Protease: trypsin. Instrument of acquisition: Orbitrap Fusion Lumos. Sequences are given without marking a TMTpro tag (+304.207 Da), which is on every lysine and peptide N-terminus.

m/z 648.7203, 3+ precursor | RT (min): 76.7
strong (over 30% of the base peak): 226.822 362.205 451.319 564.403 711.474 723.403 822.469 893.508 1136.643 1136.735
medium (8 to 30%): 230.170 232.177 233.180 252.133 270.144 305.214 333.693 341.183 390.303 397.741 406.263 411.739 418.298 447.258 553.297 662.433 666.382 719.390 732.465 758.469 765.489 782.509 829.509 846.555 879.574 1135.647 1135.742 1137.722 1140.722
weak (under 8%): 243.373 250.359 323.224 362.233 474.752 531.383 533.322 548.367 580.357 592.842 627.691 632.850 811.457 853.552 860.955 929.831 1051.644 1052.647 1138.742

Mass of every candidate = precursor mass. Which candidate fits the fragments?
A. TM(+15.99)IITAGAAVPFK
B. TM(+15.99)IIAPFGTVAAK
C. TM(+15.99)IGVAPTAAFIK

C, peptide TM(+15.99)IGVAPTAAFIK. Matched b and y ions per candidate: 4 for A, 4 for B and 12 for C.

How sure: 0.99
Assignments: 252.133 int(APT-H2O); 270.144 int(APT); 305.214 intact tag; 341.183 int(APTA); 406.263 b1; 451.319 y1; 553.297 b2; 564.403 y2; 666.382 b3; 711.474 y3; 723.403 b4; 758.469 b5-CH4SO; 765.489 y4-NH3; 782.509 y4; 822.469 b5; 829.509 b6-CH4SO; 853.552 y5; 893.508 b6; 1051.644 y7; 1052.647 y7 iso1